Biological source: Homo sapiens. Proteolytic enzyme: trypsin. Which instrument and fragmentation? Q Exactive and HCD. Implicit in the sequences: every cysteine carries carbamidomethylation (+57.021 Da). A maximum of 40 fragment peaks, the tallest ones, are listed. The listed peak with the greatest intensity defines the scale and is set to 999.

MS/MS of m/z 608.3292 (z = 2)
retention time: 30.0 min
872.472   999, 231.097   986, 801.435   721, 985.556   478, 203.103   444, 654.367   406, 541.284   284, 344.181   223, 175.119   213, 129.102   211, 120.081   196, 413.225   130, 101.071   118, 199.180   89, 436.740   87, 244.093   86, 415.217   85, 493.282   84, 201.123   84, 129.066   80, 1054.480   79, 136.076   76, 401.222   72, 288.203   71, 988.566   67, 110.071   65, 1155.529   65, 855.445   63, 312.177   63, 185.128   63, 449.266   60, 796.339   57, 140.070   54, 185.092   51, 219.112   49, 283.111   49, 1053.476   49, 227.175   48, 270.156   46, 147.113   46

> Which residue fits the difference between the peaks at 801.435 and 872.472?
Gap of 71.037 observed, consistent with residue mass 71.037 for alanine (A).

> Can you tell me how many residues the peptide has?
A total of 10 residues.

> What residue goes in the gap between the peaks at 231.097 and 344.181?
The residue mass of leucine or isoleucine (L/I) is 113.084, which matches the gap of 113.084.

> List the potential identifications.
TEIAFLQTHR
ID confidence: very strong

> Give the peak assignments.
175.119 y1+; 312.177 y2+; 413.225 y3+; 541.284 y4+; 654.367 y5+; 801.435 y6+; 401.222 y6++; 872.472 y7+; 436.740 y7++; 985.556 y8+; 493.282 y8++; 231.097 b2+; 344.181 b3+; 415.217 b4+; 855.445 y7-NH3+; 203.103 a2+; 185.128 internal IA; 219.112 internal AF; 101.071 Q immonium; 110.071 H immonium; 120.081 F immonium